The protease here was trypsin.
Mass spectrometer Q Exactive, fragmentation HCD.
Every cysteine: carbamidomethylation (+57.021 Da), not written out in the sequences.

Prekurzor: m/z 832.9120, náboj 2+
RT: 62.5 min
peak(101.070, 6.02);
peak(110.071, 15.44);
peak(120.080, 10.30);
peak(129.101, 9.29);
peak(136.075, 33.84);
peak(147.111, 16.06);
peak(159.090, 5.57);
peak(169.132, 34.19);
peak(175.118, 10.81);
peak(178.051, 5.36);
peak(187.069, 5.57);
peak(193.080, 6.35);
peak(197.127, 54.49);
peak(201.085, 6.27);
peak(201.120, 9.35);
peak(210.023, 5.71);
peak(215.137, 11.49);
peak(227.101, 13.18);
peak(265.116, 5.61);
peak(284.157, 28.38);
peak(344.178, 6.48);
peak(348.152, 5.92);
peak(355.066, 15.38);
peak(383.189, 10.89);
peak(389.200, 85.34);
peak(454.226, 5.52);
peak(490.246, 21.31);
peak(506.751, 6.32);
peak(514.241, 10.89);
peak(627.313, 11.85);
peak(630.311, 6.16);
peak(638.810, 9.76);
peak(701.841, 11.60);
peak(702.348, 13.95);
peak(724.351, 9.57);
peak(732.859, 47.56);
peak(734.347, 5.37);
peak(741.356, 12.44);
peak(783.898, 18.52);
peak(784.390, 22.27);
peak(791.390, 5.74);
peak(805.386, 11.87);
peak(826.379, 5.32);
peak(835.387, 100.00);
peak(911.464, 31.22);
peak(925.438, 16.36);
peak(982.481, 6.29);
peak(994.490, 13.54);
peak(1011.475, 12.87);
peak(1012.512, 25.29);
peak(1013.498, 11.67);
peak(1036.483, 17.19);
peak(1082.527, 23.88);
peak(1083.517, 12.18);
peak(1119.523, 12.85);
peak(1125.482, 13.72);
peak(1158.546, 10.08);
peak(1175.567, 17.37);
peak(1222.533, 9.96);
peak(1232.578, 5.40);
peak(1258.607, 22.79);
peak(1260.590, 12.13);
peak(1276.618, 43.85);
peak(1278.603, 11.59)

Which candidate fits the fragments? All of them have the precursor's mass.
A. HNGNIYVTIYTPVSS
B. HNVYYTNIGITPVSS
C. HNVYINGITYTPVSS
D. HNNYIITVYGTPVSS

Option C: HNVYINGITYTPVSS.

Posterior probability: 0.99
Annotated peaks: {"110.07": "imm. H", "136.08": "imm. Y", "193.08": "y2", "284.16": "int PVS", "389.20": "y4", "490.25": "y5", "506.75": "b9(2+)", "514.24": "b4", "627.31": "b5", "638.81": "b11(2+)", "741.36": "b6", "911.46": "b8", "994.49": "b9-H2O", "1012.51": "b9", "1158.55": "b10-NH3", "1175.57": "b10", "1258.61": "b11-H2O", "1276.62": "b11"}